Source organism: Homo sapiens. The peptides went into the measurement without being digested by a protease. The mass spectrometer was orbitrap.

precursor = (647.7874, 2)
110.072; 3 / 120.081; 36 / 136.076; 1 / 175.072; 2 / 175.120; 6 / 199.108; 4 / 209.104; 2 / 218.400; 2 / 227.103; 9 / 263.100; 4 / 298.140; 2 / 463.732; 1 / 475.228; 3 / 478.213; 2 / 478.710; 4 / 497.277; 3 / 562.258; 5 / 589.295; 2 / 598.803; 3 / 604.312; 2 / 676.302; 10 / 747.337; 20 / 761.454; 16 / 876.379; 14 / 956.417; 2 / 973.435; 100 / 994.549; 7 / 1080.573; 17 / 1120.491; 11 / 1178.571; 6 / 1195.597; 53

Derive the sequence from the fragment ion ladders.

For the precursor at m/z 647.7874 in charge state 2+, the neutral mass is 1293.560 Da.

From the C-terminus, the y series, with water plus one proton (19.018) as its origin:
y1 175.120: +156.102 = R
y 475.228: +300.108 = a gap that could be H + Y, or N + W
y 562.258: +87.030 = S
y 676.302: +114.044 = N
y 747.337: +71.035 = A
y 876.379: +129.042 = E
y 973.435: +97.056 = P
y 1120.491: +147.056 = F
Remaining mass between the last y ion and MH+: 174.08 = a mass that would fit S + S

Combined: [174.08 Da]FPEANS[300.108 Da]R. These steps give only the mass of each gap.

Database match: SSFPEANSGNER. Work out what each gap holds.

The gap of 174.08 is SS, calculated 174.064.
The gap of 300.108 is GNE, calculated 300.107.
Its calculated mass is 1293.559 Da, and the precursor gives 1293.560.

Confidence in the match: high, 99%
Peaks accounted for: 120.081 (imm. F); 175.072 (b2); 175.120 (y1); 199.108 (PE-CO internal); 227.103 (PE internal); 298.140 (PEA internal); 475.228 (y4); 478.213 (y9-H2O 2+); 478.710 (y9-NH3 2+); 562.258 (y5); 676.302 (y6); 747.337 (y7); 876.379 (y8); 956.417 (y9-NH3); 973.435 (y9); 1120.491 (y10)